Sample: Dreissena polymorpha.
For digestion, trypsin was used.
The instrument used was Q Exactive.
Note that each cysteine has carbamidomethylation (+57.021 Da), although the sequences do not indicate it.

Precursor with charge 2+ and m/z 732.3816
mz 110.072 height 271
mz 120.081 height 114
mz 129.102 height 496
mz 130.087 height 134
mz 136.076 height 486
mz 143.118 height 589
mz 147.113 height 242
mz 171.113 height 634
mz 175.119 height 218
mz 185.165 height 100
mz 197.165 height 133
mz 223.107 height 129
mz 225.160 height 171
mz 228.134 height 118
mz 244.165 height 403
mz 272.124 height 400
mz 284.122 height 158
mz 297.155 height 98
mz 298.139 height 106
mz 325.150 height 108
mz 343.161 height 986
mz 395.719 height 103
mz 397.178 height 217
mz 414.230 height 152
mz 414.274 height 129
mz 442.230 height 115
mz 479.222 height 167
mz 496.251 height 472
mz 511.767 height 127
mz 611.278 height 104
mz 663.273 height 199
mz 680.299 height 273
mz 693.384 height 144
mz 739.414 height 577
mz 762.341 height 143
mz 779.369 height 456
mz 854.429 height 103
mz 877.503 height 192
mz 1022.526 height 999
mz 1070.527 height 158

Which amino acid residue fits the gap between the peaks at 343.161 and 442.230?
With a residue mass of 99.068, valine (V) matches the gap of 99.069.

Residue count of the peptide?
Its length is 15 residues.

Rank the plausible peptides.
AVGDVPADPNNAVPK
Conf.: 99%

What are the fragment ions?
y1-18 = 129.102; y1-17 = 130.087; a2 = 143.118; y1 = 147.113; b2 = 171.113; b3 = 228.134; y2 = 244.165; int(VGD) = 272.124; int(PAD) = 284.122; b4-18 = 325.150; b4 = 343.161; y4 = 414.274; b5 = 442.230; int(PNNAV) = 496.251; y10^2 = 511.767; y7 = 739.414; y8 = 854.429; y10 = 1022.526

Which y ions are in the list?
y1, y2, y4, y7, y8 and y10.

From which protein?
Peptidyl-prolyl cis-trans isomerase (DPMN_112725, A0A9D4KH20), residues 172 to 186.

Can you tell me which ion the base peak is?
Assignment for m/z 1022.526: y10, i.e. the last 10 residues (PADPNNAVPK), charge 1+.

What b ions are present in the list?
b2, b3, b4 and b5.